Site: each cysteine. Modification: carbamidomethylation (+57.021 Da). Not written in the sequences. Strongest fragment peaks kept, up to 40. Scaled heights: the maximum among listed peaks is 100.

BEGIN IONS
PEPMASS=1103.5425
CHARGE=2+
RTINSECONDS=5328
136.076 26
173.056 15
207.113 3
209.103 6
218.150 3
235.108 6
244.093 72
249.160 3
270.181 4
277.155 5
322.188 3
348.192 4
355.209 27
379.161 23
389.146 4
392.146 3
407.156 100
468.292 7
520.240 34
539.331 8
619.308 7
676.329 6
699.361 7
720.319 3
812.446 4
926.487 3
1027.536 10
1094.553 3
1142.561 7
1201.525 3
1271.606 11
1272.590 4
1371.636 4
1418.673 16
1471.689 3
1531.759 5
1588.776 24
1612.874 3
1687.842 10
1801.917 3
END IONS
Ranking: {"(ac)-EAYLVGLFEDTNLCAIHAK": "99%"}
Formula: C99H152N24O31S
Bonds covered: 14 of 18
Measured neutral mass: 2205.070 Da
Fragment assignments: [(355.21, "y3"), (136.08, "Y immonium"), (1588.78, "y14"), (1418.67, "y12"), (1271.61, "y11"), (1687.84, "y15"), (1027.54, "y9"), (539.33, "y5"), (1142.56, "y10"), (468.29, "y4"), (699.36, "y6"), (1531.76, "y13"), (348.19, "int. AYL"), (812.45, "y7"), (270.18, "int. LVG"), (218.15, "y2"), (926.49, "y8"), (392.15, "int. FED"), (322.19, "int. AIH")]

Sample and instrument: The sample analysed here came from Homo sapiens. Sample conditions: clinical group: histologically normal; time: adult; material: natural killer cells; extract: basic reversed-phase peptide fractionation; method: basic reversed-phase fractionation, LTQ Orbitrap Elite; fraction: 19. These are HCD spectra.